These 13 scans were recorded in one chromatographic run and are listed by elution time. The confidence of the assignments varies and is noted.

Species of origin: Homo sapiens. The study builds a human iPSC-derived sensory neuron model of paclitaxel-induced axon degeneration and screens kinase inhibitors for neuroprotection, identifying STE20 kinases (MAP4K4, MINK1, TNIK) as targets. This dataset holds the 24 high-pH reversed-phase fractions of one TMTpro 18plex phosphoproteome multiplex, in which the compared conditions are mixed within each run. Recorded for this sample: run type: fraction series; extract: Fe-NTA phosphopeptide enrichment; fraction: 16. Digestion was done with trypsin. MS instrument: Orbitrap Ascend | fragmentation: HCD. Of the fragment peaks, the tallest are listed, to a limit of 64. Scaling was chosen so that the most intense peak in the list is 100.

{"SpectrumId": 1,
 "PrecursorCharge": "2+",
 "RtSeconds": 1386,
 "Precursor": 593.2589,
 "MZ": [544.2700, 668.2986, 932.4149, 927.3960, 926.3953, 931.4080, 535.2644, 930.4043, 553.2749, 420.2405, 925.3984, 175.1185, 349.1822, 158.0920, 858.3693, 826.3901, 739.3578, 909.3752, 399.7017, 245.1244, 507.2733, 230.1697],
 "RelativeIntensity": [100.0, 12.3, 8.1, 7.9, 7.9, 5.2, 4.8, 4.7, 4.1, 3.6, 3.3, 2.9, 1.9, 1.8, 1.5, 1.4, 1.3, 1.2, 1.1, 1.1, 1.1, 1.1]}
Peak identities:
175.1185  y1 +R
349.1822  y3 +SS
420.2405  b1 +(+304.21)-D
507.2733  b2 +S
158.0920  y1-17
245.1244  y2-17
668.2986  y6-98
739.3578  b4-98
826.3901  b5-98
544.2700  precursor-98(2+)
Proposed peptides: {"(+304.21)-DSYS(+79.97)SSR": 0.95}
Mods: a TMTpro tag on the N-terminus and phosphorylation on S4
Precursor mass error: -0.2 ppm
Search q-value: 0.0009
Order not fixed by the main ion series: Y3-S4

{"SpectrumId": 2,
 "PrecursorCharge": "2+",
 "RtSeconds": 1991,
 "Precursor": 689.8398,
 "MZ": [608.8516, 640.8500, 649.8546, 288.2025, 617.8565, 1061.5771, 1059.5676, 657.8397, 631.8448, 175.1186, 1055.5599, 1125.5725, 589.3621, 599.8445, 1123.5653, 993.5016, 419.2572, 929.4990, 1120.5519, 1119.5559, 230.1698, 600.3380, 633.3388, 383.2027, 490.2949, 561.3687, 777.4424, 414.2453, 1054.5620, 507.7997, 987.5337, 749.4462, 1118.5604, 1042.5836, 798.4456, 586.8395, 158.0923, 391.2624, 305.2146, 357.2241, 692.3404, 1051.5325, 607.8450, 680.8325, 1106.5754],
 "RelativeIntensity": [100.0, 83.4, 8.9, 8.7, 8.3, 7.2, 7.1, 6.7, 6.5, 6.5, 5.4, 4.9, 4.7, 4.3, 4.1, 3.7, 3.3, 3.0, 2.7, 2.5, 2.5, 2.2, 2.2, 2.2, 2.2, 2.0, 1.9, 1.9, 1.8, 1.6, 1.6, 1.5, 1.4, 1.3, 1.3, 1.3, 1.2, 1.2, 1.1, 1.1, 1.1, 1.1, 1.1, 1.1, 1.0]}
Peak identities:
175.1186  y1 +R
288.2025  y2 +I
419.2572  b1 +(+304.21)-N
490.2949  b2 +A
589.3621  b3 +V
777.4424  b5 +TS
158.0923  y1-17
357.2241  y3-98
692.3404  y6-98
993.5016  b7-98
1106.5754  b8-98
391.2624  a1
561.3687  a3
749.4462  a5
640.8500  precursor-98(2+)
657.8397  precursor-64(2+)
680.8325  precursor-18(2+)
305.2146  cleaved tag
Proposed peptides: {"(+304.21)-NAVTSM(+15.99)S(+79.97)IR": 0.98}
Mods: a TMTpro tag on the N-terminus, oxidation on M6 and phosphorylation on S7
Precursor mass error: +0.2 ppm
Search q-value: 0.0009
From protein: Hyccin (HYCC1, Q9BYI3)
Order not fixed by the main ion series: T4-S5, M6-S7

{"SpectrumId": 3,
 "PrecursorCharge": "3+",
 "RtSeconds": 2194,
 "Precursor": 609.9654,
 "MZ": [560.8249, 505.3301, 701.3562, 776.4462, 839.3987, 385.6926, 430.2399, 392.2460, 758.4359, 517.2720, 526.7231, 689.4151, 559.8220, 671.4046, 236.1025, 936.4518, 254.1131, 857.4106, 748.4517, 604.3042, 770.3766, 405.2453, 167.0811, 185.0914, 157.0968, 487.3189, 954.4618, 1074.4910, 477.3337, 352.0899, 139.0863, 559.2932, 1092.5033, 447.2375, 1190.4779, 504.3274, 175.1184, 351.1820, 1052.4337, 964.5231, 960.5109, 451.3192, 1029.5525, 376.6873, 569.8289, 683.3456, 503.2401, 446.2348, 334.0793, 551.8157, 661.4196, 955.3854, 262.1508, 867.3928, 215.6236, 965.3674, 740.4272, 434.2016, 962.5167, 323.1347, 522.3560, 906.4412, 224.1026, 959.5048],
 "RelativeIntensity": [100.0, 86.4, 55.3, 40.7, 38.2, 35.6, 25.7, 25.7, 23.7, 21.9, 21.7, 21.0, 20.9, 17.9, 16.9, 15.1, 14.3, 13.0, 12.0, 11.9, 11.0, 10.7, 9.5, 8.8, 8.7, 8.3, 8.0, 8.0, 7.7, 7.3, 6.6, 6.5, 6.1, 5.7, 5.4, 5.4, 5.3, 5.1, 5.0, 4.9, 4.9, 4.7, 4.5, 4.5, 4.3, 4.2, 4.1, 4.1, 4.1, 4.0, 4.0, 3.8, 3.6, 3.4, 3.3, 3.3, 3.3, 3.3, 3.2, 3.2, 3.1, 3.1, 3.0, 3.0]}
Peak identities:
175.1184  y1 +R
262.1508  y2 +S
430.2399  y4 +PA
215.6236  y4(2+)
517.2720  y5 +S
604.3042  y6 +S
701.3562  y7 +P
351.1820  y7(2+)
955.3854  y9 +SS(+79.97)
1052.4337  y10 +P
526.7231  y10(2+)
392.2460  b1 +(+304.21)-S
505.3301  b2 +L
689.4151  b4 +PS
776.4462  b5 +S
683.3456  y7-18
770.3766  y8-98
385.6926  y8-98(2+)
857.4106  y9-98
954.4618  y10-98
487.3189  b2-18
671.4046  b4-18
758.4359  b5-18
1029.5525  b8-98
477.3337  a2
661.4196  a4
748.4517  a5
157.0968  PS-28 internal
167.0811  PS-18 internal
185.0914  PS internal
334.0793  PSS(+79.97)-18 internal
352.0899  PSS(+79.97) internal
Proposed peptides: {"(+304.21)-SLPSSPSS(+79.97)PSSPASR": 0.98}
Mods: a TMTpro tag on the N-terminus and phosphorylation on S8
Precursor mass error: +0.4 ppm
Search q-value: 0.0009
From protein: Synphilin-1 (SNCAIP, Q9Y6H5)
Order not fixed by the main ion series: P3-S4, S7-S8, P12-A13

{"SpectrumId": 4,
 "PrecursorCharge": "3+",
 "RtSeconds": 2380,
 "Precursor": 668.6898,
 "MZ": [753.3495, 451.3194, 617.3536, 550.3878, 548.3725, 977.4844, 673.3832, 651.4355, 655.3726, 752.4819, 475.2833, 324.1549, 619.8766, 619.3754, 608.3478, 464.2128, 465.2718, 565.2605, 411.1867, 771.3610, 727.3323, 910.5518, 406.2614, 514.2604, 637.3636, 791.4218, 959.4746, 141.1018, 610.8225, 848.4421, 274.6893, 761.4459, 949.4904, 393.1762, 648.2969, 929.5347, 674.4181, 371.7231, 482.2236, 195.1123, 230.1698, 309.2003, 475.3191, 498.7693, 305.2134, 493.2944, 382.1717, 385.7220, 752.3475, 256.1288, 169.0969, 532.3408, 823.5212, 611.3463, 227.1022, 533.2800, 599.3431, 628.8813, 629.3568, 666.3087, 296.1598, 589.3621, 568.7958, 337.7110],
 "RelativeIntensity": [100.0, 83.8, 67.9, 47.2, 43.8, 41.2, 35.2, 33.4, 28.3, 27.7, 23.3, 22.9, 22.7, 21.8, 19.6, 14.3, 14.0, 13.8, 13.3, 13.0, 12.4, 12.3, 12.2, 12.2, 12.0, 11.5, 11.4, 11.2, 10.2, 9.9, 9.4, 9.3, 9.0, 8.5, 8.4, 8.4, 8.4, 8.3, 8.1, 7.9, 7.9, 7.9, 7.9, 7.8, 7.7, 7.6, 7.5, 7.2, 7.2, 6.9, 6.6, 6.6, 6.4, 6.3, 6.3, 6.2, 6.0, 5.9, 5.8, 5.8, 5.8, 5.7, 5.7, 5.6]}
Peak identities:
451.3194  y1 +K(+304.21)
550.3878  y2 +V
651.4355  y3 +T
752.4819  y4 +T
823.5212  y5 +A
910.5518  y6 +S
617.3536  y9(2+) +PPE
406.2614  b1 +(+304.21)-T
771.3610  b4 +S(+79.97)PT
608.3478  y9-18(2+)
475.2833  b2-98
673.3832  b4-98
753.3495  b4-18
195.1123  PP internal
227.1022  PE internal
296.1598  PTP internal
324.1549  PPE internal
411.1867  PPES internal
482.2236  PPESA internal
305.2134  cleaved tag
Proposed peptides: {"(+304.21)-TS(+79.97)PTPPESATTVK(+304.21)": 0.85, "(+304.21)-TSPT(+79.97)PPESATTVK(+304.21)": 0.10}
The doubt is over which residue is modified.
Mods: a TMTpro tag on the N-terminus, phosphorylation on S2 and a TMTpro tag on K13
Precursor mass error: +0.1 ppm
From protein: Cytospin-B (SPECC1, Q5M775)
Order not fixed by the main ion series: S2-T4, P5-E7

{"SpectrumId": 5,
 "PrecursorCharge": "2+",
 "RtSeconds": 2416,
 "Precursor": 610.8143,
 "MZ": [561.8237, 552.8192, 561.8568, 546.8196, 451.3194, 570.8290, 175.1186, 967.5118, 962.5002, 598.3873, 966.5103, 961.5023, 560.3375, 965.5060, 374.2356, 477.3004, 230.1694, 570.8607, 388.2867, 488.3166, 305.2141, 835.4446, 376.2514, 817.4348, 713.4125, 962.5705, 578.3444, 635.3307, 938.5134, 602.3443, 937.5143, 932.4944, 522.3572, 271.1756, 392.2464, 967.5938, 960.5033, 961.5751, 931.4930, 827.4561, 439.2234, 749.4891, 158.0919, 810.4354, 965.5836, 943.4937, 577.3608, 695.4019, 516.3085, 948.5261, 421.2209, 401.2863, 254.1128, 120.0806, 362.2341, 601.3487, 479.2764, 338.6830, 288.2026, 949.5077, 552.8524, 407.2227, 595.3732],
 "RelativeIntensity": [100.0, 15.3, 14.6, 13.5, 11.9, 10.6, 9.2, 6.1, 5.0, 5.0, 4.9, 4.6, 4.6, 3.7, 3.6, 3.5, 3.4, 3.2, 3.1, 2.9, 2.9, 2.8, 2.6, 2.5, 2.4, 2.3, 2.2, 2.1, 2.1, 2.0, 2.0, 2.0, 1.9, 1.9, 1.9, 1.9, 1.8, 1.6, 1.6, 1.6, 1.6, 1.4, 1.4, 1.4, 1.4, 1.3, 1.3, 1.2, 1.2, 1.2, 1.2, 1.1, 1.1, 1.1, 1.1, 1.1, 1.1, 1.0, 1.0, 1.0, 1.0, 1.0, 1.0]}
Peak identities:
175.1186  y1 +R
288.2026  y2 +L
401.2863  y3 +L
488.3166  y4 +S
392.2464  b1 +(+304.21)-S
479.2764  b2 +S
158.0919  y1-17
271.1756  y2-17
635.3307  b4-98
835.4446  b6-98
948.5261  b7-98
561.8237  precursor-98(2+)
305.2141  cleaved tag
Proposed peptides: {"(+304.21)-SSS(+79.97)SSLLR": 0.60, "(+304.21)-SSSS(+79.97)SLLR": 0.35}
The doubt is over which residue is modified.
From protein: Transmembrane protein 237 (TMEM237, Q96Q45)

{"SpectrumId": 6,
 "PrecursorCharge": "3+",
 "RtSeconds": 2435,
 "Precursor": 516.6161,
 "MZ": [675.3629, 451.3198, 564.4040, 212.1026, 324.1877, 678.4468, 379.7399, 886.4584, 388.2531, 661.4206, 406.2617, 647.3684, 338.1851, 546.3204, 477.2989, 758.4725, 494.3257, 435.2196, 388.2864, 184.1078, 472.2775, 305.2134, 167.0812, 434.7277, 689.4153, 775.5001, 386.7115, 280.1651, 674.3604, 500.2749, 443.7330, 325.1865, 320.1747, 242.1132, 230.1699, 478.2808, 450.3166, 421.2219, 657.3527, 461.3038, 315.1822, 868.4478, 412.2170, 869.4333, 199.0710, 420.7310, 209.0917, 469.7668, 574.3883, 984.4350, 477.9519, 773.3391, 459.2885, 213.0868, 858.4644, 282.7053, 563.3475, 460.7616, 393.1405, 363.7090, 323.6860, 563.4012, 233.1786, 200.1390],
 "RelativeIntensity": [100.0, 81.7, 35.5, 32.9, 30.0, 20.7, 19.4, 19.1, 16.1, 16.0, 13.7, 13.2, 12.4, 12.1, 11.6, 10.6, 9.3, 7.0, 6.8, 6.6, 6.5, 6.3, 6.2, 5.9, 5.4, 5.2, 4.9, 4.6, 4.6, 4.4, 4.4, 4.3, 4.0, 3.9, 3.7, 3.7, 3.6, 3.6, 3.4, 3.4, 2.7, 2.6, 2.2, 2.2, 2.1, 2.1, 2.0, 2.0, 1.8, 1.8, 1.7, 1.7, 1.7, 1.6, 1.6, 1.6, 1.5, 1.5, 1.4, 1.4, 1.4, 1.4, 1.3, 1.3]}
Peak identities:
451.3198  y1 +K(+304.21)
564.4040  y2 +L
282.7053  y2(2+)
678.4468  y3 +N
775.5001  y4 +P
388.2531  y4(2+)
406.2617  b1 +(+304.21)-T
477.2989  b2 +A
773.3391  b4 +S(+79.97)E
984.4350  b6 +PN
661.4206  y3-17
758.4725  y4-17
379.7399  y4-17(2+)
459.2885  b2-18
546.3204  b3-98
675.3629  b4-98
886.4584  b6-98
184.1078  PN-28 internal
212.1026  PN internal
325.1865  PNL internal
305.2134  cleaved tag
Proposed peptides: {"(+304.21)-TAS(+79.97)EPNLK(+304.21)": 0.99}
Mods: a TMTpro tag on the N-terminus, phosphorylation on S3 and a TMTpro tag on K8
Precursor mass error: +0.7 ppm
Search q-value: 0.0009
Order not fixed by the main ion series: S3-E4

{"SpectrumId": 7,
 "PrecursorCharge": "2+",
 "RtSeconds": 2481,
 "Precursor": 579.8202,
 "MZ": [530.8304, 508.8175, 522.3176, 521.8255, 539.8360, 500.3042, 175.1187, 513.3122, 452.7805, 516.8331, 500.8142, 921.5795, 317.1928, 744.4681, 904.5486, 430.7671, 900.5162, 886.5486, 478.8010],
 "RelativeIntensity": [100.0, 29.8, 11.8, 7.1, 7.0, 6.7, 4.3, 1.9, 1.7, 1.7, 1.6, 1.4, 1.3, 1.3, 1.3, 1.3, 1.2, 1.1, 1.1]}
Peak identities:
175.1187  y1 +R
317.1928  y3 +AA
744.4681  b4-98
886.5486  b6-98
530.8304  precursor-98(2+)
Proposed peptides: {"(+304.21)-RITS(+79.97)AAR": 0.65, "(+304.21)-RIT(+79.97)SAAR": 0.20}
The doubt is over which residue is modified.
From protein: Glial fibrillary acidic protein (GFAP, P14136)

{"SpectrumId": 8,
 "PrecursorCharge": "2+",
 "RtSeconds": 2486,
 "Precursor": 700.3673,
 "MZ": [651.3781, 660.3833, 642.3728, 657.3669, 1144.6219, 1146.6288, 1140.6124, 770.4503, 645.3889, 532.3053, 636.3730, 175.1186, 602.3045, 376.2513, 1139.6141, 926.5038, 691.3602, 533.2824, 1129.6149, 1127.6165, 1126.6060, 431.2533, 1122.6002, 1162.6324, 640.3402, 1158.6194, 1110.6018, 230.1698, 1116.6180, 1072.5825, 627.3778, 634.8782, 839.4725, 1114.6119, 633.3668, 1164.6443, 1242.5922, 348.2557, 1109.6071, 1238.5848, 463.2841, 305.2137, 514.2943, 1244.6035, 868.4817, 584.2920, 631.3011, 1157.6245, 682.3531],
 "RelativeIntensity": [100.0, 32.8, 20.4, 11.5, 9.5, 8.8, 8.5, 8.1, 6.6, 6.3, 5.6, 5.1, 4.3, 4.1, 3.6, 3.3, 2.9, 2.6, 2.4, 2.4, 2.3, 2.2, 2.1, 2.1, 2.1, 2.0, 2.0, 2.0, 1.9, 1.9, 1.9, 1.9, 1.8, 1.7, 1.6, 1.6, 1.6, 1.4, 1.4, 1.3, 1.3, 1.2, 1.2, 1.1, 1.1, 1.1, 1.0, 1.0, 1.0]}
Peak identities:
175.1186  y1 +R
657.3669  y6
770.4503  y7 +L
376.2513  b1 +(+304.21)-A
463.2841  b2 +S
640.3402  y6-17
839.4725  y8-98
926.5038  y9-98
532.3053  b3-98
645.3889  b4-98
348.2557  a1
651.3781  precursor-98(2+)
691.3602  precursor-18(2+)
305.2137  cleaved tag
Proposed peptides: {"(+304.21)-ASS(+79.97)LPGSLQR": 0.99}
Mods: a TMTpro tag on the N-terminus and phosphorylation on S3
Precursor mass error: +0.5 ppm
From protein: CLIP-associating protein 2 (CLASP2, O75122)
Order not fixed by the main ion series: P5-Q9

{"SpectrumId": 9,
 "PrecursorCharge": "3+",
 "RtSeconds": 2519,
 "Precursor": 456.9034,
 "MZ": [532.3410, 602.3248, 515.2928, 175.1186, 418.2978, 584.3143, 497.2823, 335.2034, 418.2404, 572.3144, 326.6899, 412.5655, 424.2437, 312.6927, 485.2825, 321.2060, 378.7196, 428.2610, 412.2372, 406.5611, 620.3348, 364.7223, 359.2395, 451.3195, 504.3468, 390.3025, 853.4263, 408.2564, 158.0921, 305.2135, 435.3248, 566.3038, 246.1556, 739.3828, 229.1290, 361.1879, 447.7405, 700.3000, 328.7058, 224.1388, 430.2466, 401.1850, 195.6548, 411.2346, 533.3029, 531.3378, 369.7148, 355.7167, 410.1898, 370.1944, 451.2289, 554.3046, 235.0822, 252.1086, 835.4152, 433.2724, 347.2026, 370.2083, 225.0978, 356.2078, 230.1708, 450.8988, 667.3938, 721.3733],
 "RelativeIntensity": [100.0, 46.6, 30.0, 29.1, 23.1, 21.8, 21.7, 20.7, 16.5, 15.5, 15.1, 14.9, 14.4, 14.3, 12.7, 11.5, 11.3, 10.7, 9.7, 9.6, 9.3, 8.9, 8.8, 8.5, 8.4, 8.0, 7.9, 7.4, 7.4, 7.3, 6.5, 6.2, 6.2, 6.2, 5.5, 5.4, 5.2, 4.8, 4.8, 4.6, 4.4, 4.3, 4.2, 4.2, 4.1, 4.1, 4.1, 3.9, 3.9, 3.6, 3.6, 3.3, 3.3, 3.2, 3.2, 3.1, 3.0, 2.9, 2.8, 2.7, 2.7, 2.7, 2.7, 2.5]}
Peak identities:
175.1186  y1 +R
246.1556  y2 +A
359.2395  y3 +L
700.3000  y6 +SSS(+79.97)
418.2978  b1 +(+304.21)-I
532.3410  b2 +N
335.2034  b3(2+) +H
378.7196  b4(2+) +S
158.0921  y1-17
229.1290  y2-17
428.2610  y4-98
515.2928  y5-98
602.3248  y6-98
739.3828  y7-98
370.1944  y7-98(2+)
853.4263  y8-98
326.6899  b3-17(2+)
369.7148  b4-18(2+)
370.2083  b4-17(2+)
390.3025  a1
504.3468  a2
424.2437  precursor-98(3+)
450.8988  precursor-18(3+)
451.2289  precursor-17(3+)
225.0978  HS internal
252.1086  NH internal
305.2135  cleaved tag
Proposed peptides: {"(+304.21)-INHSSS(+79.97)LAR": 0.75, "(+304.21)-INHS(+79.97)SSLAR": 0.15, "(+304.21)-INHSS(+79.97)SLAR": 0.10}
The doubt is over which residue is modified.
From protein: Protein furry homolog-like (FRYL, O94915)

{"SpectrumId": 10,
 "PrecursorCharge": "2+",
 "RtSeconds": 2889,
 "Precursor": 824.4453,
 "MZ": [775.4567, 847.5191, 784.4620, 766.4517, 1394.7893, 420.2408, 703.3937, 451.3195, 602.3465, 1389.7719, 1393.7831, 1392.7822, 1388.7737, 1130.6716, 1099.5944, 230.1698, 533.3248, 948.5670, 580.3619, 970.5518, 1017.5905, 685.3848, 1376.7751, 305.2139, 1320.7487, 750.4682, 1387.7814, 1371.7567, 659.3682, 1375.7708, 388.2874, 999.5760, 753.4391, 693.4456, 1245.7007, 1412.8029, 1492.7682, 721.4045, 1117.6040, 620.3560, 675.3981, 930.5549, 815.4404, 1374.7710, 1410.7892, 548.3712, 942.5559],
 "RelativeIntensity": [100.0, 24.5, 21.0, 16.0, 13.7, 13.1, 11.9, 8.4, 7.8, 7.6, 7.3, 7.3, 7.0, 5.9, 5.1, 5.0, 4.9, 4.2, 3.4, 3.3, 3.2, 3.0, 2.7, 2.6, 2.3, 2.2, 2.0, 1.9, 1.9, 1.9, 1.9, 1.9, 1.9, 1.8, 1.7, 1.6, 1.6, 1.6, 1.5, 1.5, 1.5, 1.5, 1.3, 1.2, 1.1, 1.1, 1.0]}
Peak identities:
451.3195  y1 +K(+304.21)
580.3619  y2 +E
693.4456  y3 +L
750.4682  y4 +G
847.5191  y5 +P
420.2408  b1 +(+304.21)-D
533.3248  b2 +L
620.3560  b3 +S
930.5549  y6-98
1017.5905  y7-98
1130.6716  y8-98
602.3465  b3-18
703.3937  b4-98
970.5518  b7-98
1099.5944  b8-98
775.4567  precursor-98(2+)
815.4404  precursor-18(2+)
305.2139  cleaved tag
Proposed peptides: {"(+304.21)-DLST(+79.97)PGLEK(+304.21)": 0.55, "(+304.21)-DLS(+79.97)TPGLEK(+304.21)": 0.40}
The doubt is over which residue is modified.
From protein: Microtubule-associated protein 1B (MAP1B, P46821)

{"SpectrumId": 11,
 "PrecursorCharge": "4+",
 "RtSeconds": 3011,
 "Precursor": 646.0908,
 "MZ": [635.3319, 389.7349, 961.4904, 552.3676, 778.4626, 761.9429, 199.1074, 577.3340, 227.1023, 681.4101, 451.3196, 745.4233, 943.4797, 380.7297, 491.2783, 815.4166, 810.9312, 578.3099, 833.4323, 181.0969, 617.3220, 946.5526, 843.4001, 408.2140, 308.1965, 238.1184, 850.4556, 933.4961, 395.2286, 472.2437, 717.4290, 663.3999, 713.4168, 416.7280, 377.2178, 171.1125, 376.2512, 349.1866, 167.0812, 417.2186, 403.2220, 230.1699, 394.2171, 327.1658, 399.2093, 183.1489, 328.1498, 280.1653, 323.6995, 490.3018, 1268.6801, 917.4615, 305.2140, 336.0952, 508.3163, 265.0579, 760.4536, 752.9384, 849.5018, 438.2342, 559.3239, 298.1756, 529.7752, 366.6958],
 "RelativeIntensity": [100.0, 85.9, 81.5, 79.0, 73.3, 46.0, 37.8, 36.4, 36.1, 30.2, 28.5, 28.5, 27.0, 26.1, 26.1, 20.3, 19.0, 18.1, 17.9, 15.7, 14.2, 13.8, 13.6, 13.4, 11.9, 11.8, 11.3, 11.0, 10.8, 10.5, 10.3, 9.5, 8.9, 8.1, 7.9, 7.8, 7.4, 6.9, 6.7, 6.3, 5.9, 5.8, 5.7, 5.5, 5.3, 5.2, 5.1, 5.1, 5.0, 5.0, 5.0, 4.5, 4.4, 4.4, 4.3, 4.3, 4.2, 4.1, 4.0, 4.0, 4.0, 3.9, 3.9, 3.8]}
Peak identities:
451.3196  y1 +K(+304.21)
552.3676  y2 +T
681.4101  y3 +E
778.4626  y4 +P
389.7349  y4(2+)
849.5018  y5 +A
946.5526  y6 +P
810.9312  y12(2+)
376.2512  b1 +(+304.21)-A
491.2783  b2 +D
578.3099  b3 +S
635.3319  b4 +G
833.4323  b6 +PT
961.4904  b7 +Q
1268.6801  b10 +PPL
663.3999  y3-18
760.4536  y4-18
380.7297  y4-18(2+)
713.4168  y11-98(2+)
761.9429  y12-98(2+)
617.3220  b4-18
815.4166  b6-18
943.4797  b7-18
933.4961  a7
171.1125  PT-28 internal
181.0969  PT-18 internal
199.1074  PT internal
227.1023  PE internal
265.0579  S(+79.97)P internal
280.1653  PLS-18 internal
298.1756  PLS internal
308.1965  PPL internal
327.1658  PTQ internal
328.1498  PET internal
336.0952  S(+79.97)PA internal
395.2286  PPLS internal
508.3163  PPLSL internal
305.2140  cleaved tag
Proposed peptides: {"(+304.21)-ADSGPTQPPLSLS(+79.97)PAPETK(+304.21)": 0.80, "(+304.21)-ADSGPTQPPLS(+79.97)LSPAPETK(+304.21)": 0.20}
The doubt is over which residue is modified.
From protein: Protein transport protein Sec16A (SEC16A, O15027)

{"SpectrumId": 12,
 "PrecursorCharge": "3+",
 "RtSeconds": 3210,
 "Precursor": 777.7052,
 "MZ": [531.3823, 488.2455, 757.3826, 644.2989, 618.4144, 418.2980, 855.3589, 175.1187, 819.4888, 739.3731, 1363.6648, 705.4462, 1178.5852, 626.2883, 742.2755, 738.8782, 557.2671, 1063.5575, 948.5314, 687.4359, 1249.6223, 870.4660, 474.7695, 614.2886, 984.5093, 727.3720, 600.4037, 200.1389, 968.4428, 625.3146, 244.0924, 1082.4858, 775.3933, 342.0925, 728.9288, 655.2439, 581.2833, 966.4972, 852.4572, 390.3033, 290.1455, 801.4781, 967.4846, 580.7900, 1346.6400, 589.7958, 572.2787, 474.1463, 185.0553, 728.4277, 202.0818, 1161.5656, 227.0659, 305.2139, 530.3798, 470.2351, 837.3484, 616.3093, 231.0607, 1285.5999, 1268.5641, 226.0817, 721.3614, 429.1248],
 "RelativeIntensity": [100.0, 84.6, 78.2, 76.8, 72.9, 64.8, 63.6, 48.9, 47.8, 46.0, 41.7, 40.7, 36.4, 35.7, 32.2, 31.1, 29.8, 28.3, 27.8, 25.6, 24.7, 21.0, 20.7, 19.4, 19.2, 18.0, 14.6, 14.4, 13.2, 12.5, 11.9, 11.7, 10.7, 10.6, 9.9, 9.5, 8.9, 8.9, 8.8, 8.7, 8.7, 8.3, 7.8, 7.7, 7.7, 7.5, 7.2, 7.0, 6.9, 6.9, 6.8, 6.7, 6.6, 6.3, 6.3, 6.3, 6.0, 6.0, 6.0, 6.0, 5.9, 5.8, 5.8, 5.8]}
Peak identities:
175.1187  y1 +R
290.1455  y2 +D
488.2455  y4 +PT
655.2439  y5 +S(+79.97)
742.2755  y6 +S
855.3589  y7 +L
968.4428  y8 +I
1082.4858  y9 +N
418.2980  b1 +(+304.21)-L
531.3823  b2 +L
618.4144  b3 +S
705.4462  b4 +S
819.4888  b5 +N
948.5314  b6 +E
1063.5575  b7 +D
1178.5852  b8 +D
1249.6223  b9 +A
1363.6648  b10 +N
470.2351  y4-18
557.2671  y5-98
644.2989  y6-98
757.3826  y7-98
837.3484  y7-18
870.4660  y8-98
984.5093  y9-98
1285.5999  y12-98
600.4037  b3-18
687.4359  b4-18
801.4781  b5-18
1161.5656  b8-17
1346.6400  b10-17
390.3033  a1
202.0818  SN internal
226.0817  NE-18 internal
231.0607  DD internal
244.0924  NE internal
474.1463  NEDD internal
305.2139  cleaved tag
Proposed peptides: {"(+304.21)-LLSSNEDDANILSS(+79.97)PTDR": 0.98}
Mods: a TMTpro tag on the N-terminus and phosphorylation on S14
Precursor mass error: -1.1 ppm
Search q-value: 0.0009
From protein: Mediator of RNA polymerase II transcription subunit 24 (MED24, O75448)
Order not fixed by the main ion series: P15-T16

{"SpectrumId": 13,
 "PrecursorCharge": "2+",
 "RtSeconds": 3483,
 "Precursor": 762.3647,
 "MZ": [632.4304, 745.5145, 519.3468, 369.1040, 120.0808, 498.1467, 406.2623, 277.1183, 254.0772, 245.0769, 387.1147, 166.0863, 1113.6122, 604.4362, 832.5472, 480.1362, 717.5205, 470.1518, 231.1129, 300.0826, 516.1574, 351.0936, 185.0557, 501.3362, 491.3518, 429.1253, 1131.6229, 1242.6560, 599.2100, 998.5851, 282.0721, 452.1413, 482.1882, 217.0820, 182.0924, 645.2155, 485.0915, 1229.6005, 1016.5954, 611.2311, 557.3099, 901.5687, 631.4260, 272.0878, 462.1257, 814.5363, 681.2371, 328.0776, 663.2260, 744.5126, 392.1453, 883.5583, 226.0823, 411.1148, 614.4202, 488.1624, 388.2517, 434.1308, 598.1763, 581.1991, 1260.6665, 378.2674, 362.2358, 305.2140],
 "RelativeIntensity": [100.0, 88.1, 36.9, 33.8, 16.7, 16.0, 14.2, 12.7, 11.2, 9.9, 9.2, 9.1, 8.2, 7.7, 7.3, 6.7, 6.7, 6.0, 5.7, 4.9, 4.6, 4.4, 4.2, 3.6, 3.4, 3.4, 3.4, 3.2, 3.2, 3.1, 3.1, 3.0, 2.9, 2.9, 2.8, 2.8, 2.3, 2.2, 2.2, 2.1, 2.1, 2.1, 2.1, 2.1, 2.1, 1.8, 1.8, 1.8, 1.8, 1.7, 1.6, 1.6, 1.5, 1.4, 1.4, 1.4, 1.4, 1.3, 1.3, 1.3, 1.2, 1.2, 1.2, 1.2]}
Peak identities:
166.0863  y1 +F
406.2623  b1 +(+304.21)-T
519.3468  b2 +L
632.4304  b3 +L
745.5145  b4 +L
832.5472  b5 +S
1229.6005  b8 +S(+79.97)DD
277.1183  y2-18
392.1453  y3-18
681.2371  y6-98
501.3362  b2-18
614.4202  b3-18
814.5363  b5-18
901.5687  b6-98
1016.5954  b7-98
1131.6229  b8-98
1260.6665  b9-98
378.2674  a1
491.3518  a2
604.4362  a3
717.5205  a4
217.0820  DE-28 internal
245.0769  DE internal
485.0915  SS(+79.97)DD internal
120.0808  immonium F
305.2140  cleaved tag
Proposed peptides: {"(+304.21)-TLLLSS(+79.97)DDEF": 0.98}
Mods: a TMTpro tag on the N-terminus and phosphorylation on S6
Precursor mass error: +1.3 ppm
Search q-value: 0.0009
From protein: Transmembrane protein 184B (TMEM184B, Q9Y519)
Order not fixed by the main ion series: S6-D8